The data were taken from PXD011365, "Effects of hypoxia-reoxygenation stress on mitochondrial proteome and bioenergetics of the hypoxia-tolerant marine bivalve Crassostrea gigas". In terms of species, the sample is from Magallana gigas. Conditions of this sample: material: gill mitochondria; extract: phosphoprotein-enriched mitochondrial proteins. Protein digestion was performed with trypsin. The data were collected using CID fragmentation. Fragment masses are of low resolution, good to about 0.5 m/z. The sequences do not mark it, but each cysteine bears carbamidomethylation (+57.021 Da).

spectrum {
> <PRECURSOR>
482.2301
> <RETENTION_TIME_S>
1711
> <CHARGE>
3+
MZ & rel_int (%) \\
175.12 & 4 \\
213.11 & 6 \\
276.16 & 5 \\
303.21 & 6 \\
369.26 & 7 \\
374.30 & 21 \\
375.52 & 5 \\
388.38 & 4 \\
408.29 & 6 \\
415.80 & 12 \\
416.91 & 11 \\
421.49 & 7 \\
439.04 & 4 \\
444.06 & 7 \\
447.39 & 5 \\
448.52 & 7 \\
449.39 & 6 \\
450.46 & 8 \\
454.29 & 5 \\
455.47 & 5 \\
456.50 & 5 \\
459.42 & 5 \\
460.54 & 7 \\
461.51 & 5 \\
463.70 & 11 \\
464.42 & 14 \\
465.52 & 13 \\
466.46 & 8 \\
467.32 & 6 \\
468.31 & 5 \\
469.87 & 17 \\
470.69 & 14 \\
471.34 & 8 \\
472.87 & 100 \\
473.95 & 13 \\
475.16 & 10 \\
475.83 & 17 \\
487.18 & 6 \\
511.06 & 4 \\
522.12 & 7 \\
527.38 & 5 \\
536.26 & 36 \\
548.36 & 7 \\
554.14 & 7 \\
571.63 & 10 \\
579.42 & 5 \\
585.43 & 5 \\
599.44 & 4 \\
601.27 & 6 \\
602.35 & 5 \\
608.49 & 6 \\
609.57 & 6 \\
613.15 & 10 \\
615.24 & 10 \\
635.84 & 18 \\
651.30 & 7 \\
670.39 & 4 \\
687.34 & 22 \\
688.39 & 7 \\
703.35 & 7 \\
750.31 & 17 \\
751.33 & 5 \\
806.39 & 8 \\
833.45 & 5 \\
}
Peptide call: AHSSMVGCQLAQR
Certainty: 99%
Modifications: only the fixed ones
Formula: C57H97N21O19S2
Explained intensity: 24%
Precursor neutral mass: 1443.668 Da
Order not shown by the fragments: H2-V6, G7-C8
Fragment assignments:
175.12: y1+
303.21: y2+
374.30: y3+
487.18: y4+
615.24: y5+
687.34: y12++
613.15: b6+
415.80: b8++
536.26: b10++
571.63: b11++
635.84: b12++